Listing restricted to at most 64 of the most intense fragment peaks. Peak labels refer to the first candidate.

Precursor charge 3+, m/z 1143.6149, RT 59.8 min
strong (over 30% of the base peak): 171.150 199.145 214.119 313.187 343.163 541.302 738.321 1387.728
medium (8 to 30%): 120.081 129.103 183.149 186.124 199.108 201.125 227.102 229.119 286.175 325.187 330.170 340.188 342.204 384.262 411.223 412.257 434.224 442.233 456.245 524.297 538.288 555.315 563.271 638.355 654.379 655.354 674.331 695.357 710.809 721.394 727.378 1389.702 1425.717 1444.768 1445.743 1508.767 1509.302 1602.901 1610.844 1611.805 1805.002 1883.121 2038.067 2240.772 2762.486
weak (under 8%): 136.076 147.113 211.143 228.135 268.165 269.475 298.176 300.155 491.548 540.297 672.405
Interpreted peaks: y1-H2O = 129.103 | Y immonium = 136.076 | y1 = 147.113 | a2 = 171.150 | y2-H2O = 186.124 | b2 = 199.145 | b3 = 313.187 | y6-NH3++ = 330.170 | ELP internal = 340.188 | VEL internal = 342.204 | NVE internal = 343.163 | a4 = 384.262 | PIEA internal = 411.223 | b4 = 412.257 | y4 = 434.224 | VNVE internal = 442.233 | NVEL internal = 456.245 | b5 = 541.302 | y5 = 563.271 | PIEANL internal = 638.355 | b6 = 654.379 | y24++ = 1387.728 | y12 = 1425.717 | y26++ = 1508.767 | y17 = 2038.067
Putative peptide: VVNVELPIEANLVWQLGKDLLNMYIETEGK isolated at M+1 (prob. 0.90)
Molecular formula: C156H251N37O47S
Matched intensity: 53%
Backbone bonds with an ion: 10 of 29
Protein: Heat shock protein 105 kDa (HSPH1, Q92598)
Protein positions: 591-620
Observed mass: 3427.823 Da (M+1 peak)
Order not shown by the fragments: P7-V13, W14-K18, D19-I25, T27-G29

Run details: The origin of the sample is Homo sapiens. Enzymatic digestion was performed using trypsin. Precursors were fragmented using HCD.